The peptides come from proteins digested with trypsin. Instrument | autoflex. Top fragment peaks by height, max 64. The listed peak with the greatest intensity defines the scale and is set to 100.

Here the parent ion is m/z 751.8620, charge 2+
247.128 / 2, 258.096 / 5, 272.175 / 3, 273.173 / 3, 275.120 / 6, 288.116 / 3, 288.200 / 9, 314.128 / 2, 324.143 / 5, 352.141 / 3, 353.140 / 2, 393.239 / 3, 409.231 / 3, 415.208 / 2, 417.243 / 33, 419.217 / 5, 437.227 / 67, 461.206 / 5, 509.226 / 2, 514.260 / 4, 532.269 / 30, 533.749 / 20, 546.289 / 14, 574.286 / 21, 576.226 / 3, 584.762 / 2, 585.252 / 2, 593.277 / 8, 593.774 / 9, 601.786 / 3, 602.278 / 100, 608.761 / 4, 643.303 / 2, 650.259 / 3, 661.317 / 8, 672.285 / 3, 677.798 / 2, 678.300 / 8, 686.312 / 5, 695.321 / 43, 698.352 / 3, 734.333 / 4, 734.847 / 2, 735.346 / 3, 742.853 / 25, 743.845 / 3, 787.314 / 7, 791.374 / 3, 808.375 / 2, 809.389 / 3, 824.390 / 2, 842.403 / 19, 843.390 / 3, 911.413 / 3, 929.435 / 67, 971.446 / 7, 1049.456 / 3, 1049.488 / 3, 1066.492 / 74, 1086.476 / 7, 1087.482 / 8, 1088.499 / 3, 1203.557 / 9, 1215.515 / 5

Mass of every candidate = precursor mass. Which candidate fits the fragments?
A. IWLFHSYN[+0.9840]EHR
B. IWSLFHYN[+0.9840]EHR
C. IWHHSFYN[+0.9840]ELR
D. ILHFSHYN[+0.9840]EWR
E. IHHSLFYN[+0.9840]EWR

C - IWHHSFYN[+0.9840]ELR.

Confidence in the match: 99%
Matched peaks:
- y2, 288.200
- y3, 417.243
- y4, 532.269
- y6, 842.403
- y7, 929.435
- y8, 1066.492
- y8 2+, 533.749
- y9, 1203.557
- y9 2+, 602.278
- y10 2+, 695.321
- b3, 437.227
- b4, 574.286
- b5, 661.317
- b6, 808.375
- b7, 971.446
- b8, 1086.476
- b9, 1215.515
- y4-H2O, 514.260
- y5-NH3, 678.300
- y6-H2O, 824.390
- y7-H2O, 911.413
- y8-NH3, 1049.456
- y9-H2O 2+, 593.277
- y10-H2O 2+, 686.312
- b3-H2O, 419.217
- b5-H2O, 643.303
- a2, 272.175
- a3, 409.231
- a4, 546.289
- precursor-H2O 2+, 742.853
- int(WH), 324.143
- int(HHSF), 509.226
- y9-H2O 2+ M+1, 593.774
- b8 M+1, 1087.482